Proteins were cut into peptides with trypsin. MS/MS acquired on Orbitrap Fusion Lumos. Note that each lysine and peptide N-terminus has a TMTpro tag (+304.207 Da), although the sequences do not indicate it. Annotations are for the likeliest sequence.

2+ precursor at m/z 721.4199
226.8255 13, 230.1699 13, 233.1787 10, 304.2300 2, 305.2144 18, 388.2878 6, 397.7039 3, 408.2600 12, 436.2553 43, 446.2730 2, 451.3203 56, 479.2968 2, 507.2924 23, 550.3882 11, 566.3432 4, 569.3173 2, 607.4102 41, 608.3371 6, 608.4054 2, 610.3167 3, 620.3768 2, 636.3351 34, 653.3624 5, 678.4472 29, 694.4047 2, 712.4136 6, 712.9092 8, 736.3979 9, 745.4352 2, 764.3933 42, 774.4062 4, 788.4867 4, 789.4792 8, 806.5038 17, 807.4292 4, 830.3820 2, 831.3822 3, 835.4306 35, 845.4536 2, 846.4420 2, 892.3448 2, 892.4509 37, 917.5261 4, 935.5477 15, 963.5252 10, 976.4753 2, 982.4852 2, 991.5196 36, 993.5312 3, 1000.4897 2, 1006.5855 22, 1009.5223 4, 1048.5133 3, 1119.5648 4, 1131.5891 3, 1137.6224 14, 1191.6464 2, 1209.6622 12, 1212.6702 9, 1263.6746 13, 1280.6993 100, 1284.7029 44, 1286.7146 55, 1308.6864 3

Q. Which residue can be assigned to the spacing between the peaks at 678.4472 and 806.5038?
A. The distance between the peaks is 128.0566, which fits the residue mass of glutamine (Q), 128.0586.

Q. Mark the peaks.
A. 451.32: y(1) +K | 550.39: y(2) +V | 607.41: y(3) +G | 678.45: y(4) +A | 806.50: y(5) +Q | 935.55: y(6) +E | 1006.59: y(7) +A | 436.26: b(1) +M | 507.29: b(2) +A | 636.34: b(3) +E | 764.39: b(4) +Q | 835.43: b(5) +A | 892.45: b(6) +G | 991.52: b(7) +V | 789.48: y(5)-NH3 | 408.26: a(1) | 479.30: a(2) | 608.34: a(3) | 736.40: a(4) | 963.53: a(7) | 712.41: parent-H2O^2 | 712.91: parent-NH3^2 | 305.21: tag ion

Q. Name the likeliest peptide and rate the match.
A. {"MAEQAGVK": 0.99}

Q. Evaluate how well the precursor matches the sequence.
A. -0.2 ppm, based on a calculated m/z of 721.4201.

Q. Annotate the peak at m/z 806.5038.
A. The peak at m/z 806.5038 is y(5): the last 5 residues (QAGVK), charge 1+.